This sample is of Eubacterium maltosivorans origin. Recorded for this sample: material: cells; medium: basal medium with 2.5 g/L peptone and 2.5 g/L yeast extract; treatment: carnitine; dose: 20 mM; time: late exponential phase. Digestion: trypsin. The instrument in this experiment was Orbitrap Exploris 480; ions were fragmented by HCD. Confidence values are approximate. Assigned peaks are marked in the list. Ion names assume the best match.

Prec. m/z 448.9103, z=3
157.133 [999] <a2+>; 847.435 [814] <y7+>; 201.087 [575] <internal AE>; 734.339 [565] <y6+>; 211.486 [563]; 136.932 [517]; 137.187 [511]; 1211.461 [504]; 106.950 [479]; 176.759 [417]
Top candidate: ALAEILTEHGYK
Assignment confidence: 60%
Could also be: none of these - 40%
Precursor neutral mass: 1343.709 Da